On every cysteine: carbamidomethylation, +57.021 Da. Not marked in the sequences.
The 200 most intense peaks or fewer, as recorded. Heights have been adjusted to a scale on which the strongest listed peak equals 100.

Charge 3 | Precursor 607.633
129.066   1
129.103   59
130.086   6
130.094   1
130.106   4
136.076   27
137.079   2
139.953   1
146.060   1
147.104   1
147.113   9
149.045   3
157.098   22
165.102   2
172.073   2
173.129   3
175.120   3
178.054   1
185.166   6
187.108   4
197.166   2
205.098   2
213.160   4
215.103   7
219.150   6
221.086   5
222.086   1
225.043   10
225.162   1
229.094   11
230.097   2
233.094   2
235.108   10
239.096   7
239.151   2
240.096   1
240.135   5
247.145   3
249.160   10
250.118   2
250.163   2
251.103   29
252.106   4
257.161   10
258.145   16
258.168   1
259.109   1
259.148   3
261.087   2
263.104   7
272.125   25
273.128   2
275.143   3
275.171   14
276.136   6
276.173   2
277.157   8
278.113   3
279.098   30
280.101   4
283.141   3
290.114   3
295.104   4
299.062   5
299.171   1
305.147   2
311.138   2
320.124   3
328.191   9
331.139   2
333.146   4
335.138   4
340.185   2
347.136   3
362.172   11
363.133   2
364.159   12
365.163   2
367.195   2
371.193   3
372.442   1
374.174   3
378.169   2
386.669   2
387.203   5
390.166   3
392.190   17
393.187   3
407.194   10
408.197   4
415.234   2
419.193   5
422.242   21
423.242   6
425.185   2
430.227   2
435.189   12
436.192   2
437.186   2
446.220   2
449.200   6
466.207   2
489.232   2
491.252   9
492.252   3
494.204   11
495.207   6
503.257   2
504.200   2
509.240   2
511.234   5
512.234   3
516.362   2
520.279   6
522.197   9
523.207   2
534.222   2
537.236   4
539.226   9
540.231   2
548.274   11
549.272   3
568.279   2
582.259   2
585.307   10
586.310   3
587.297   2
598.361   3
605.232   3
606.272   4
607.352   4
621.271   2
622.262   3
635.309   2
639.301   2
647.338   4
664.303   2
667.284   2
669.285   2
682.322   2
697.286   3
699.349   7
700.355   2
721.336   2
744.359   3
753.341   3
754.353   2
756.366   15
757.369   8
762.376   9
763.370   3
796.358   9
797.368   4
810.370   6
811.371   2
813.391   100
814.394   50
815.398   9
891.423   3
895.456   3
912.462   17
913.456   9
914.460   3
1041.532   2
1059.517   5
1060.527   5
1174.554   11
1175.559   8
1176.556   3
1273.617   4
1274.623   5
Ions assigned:
129.103,a2
130.086,y1-NH3
130.106,a2+i
136.076,immonium Y
137.079,immonium Y+i
147.113,y1
157.098,b2
172.073,internal GN
185.166,internal IV-CO
187.108,internal VD-CO
213.160,internal IV
215.103,internal VD
219.150,internal FV-CO
229.094,internal GGN
230.097,internal GGN+i
235.108,internal DF-CO
247.145,internal FV
249.160,internal YI-CO
250.118,internal NY-CO
250.163,internal YI-CO+i
251.103,internal DY-CO
252.106,internal DY-CO+i
257.161,y2-H2O
258.145,y2-NH3
259.148,y2-NH3+i
263.104,internal DF
272.125,b3
273.128,b3+i
275.171,y2
276.136,internal FQ
276.173,y2+i
277.157,internal YI
278.113,internal NY
279.098,internal DY
280.101,internal DY+i
311.138,internal YF
335.138,internal GNY
362.172,internal VDF
378.169,internal VDY
407.194,y7²⁺
419.193,internal DFVG
422.242,y3
423.242,y3+i
425.185,internal NYF
435.189,b4
436.192,b4+i
491.252,internal VDYI
492.252,internal VDYI+i
520.279,a5
548.274,b5
549.272,b5+i
568.279,y4-NH3
585.307,y4
586.310,y4+i
647.338,b6
682.322,y5-NH3
699.349,y5
700.355,y5+i
744.359,b7-H2O
756.366,y6
757.369,y6+i
762.376,b7
796.358,y7-NH3
813.391,y7
814.394,y7+i
815.398,y7+2i
891.423,b8-H2O
912.462,y8
1059.517,y9
1060.527,y9+i
1174.554,y10
1175.559,y10+i
1176.556,y10+2i
1273.617,y11
1274.623,y11+i
Candidate: GVDYIVDFVGGNYFQK - very high
Mods: none | Intensity explained: 71% | Bond coverage: 14 of 15 | Source protein: Enoyl reductase (ER) domain-containing protein (FUG_LOCUS35177, A0A2H3G0Z9) | Observed mass: 1819.877 Da | Order taken from the database: G1-V2

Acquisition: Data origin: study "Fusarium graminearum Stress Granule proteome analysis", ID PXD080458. Sampled organism(s): Fusarium graminearum. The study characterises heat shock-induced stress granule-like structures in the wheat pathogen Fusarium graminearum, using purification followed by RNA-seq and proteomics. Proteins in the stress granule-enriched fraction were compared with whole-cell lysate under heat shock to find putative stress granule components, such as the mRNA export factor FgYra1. Experimental condition: extract: stress granule-enriched fraction. Digested with trypsin. The peptides were measured on Q Exactive.